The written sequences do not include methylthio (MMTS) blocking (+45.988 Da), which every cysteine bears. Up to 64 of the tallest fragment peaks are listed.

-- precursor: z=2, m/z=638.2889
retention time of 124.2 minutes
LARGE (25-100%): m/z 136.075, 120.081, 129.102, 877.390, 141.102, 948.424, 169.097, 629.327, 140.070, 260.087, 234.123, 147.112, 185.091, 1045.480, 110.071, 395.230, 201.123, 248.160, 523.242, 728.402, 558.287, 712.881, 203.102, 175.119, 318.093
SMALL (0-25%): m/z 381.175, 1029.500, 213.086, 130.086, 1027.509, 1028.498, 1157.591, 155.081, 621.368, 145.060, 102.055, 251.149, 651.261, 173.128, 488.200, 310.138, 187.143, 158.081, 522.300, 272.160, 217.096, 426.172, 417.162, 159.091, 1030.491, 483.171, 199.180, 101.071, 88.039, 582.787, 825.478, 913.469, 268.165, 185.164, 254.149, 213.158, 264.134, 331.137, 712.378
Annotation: 147.112 (y1 +K), 248.160 (y2 +T), 395.230 (y3 +F), 558.287 (y4 +Y), 629.327 (y5 +A), 728.402 (y6 +V), 877.390 (y7 +C), 948.424 (y8 +A), 1045.480 (y9 +P), 523.242 (y9++), 129.102 (y1-H2O), 130.086 (y1-NH3), 213.086 (b2-H2O), 310.138 (b3-H2O), 381.175 (b4-H2O), 102.055 (a1), 203.102 (a2), 141.102 (int(PA-CO)), 169.097 (int(PA)), 318.093 (int(PAC)), 417.162 (int(PACV)), 483.171 (int(CVAY)), 488.200 (int(PACVA)), 651.261 (int(PACVAY)), 120.081 (Imm-F), 136.075 (Imm-Y)
Rank 1: ETPACVAYFTK
Certainty: 99%
Molecular formula: C57H86N12O17S2
Monoisotopic mass: 1274.5675 Da
Mass error: -3.4 ppm
Share of listed intensity explained: 62%
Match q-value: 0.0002
Protein: Inositol hexakisphosphate and diphosphoinositol-pentakisphosphate kinase (VIP1, Q06685)
Species: Saccharomyces cerevisiae
Observed mass: 1274.563 Da
Residues the ladder does not order: E1-T2

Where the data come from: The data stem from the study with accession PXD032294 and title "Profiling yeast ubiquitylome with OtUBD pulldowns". The sample is from Saccharomyces cerevisiae. Sample conditions: material: whole cell lysate, affinity pulldown eluate; medium: YPD; time: mid-exponential phase. Proteolysis was carried out with trypsin. Run on Q Exactive.